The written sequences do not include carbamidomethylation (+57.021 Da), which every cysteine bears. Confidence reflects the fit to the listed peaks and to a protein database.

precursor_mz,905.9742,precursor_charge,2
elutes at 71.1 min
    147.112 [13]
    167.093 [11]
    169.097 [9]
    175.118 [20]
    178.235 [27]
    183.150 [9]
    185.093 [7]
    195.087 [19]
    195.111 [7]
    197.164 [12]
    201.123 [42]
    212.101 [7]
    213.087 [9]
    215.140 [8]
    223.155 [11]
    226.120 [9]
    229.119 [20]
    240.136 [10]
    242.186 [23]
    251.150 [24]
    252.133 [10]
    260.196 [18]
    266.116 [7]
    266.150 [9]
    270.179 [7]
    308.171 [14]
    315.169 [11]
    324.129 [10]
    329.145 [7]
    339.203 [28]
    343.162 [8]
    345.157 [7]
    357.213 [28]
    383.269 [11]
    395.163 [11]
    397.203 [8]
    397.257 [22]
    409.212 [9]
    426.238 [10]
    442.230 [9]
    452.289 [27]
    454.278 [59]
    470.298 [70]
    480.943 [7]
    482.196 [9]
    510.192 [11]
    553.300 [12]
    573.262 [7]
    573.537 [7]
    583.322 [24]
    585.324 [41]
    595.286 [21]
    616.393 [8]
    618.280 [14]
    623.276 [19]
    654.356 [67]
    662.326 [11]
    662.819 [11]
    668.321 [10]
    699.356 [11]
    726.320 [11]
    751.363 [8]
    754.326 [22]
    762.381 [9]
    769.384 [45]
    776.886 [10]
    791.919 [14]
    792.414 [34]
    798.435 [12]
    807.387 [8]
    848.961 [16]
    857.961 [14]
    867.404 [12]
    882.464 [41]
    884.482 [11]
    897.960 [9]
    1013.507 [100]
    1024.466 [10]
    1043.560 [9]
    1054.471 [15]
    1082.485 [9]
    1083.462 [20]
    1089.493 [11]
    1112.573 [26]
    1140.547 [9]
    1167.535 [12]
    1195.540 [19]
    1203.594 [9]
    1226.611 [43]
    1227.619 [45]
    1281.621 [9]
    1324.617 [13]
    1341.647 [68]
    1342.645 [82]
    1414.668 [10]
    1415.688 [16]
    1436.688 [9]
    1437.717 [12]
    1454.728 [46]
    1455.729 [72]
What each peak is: 147.112 = y1 +K, 260.196 = y2 +I, 397.257 = y3 +H, 454.278 = y4 +G, 583.322 = y5 +E, 654.356 = y6 +A, 769.384 = y7 +D, 882.464 = y8 +L, 1013.507 = y9 +M, 1112.573 = y10 +V, 1226.611 = y11 +N, 1341.647 = y12 +D, 1454.728 = y13 +L, 791.919 = y14++ +K, 229.119 = b2 +DL, 357.213 = b3 +K, 470.298 = b4 +L, 585.324 = b5 +D, 798.435 = b7 +NV, 242.186 = y2-H2O, 751.363 = y7-H2O, 1324.617 = y12-NH3, 662.326 = y12-H2O++, 662.819 = y12-NH3++, 1437.717 = y13-NH3, 339.203 = b3-H2O, 452.289 = b4-H2O, 1140.547 = b10-NH3, 201.123 = a2, 167.093 = int GH-CO, 195.087 = int GH, 223.155 = int HI-CO, 251.150 = int HI, 308.171 = int GHI, 324.129 = int EGH, 329.145 = int DNV, 343.162 = int LDN, 345.157 = int NVM, 442.230 = int LDNV, 1227.619 = y11 iso1, 1342.645 = y12 iso1, 1455.729 = y13 iso1
Best candidate: DLKLDNVMLDAEGHIK, very high
Molecular formula: C78H131N21O26S
Theoretical neutral mass: 1809.9295 Da
Bond coverage: 14 of 15
Source protein: Protein kinase C gamma type (Prkcg, P63318)
Location: 480-495
Organism: Mus musculus
Residues whose order the peaks leave open: D1-L2

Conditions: Species of origin: Mus musculus. Recorded for this sample: strain: C57; material: sensorimotor cortex homogenate; treatment: alpha-synuclein preformed fibrils; time: 3 months post-injection; extract: phosphopeptide enrichment (PolyMAC). Digest: trypsin. Data were collected with HCD fragmentation on Orbitrap Fusion Lumos.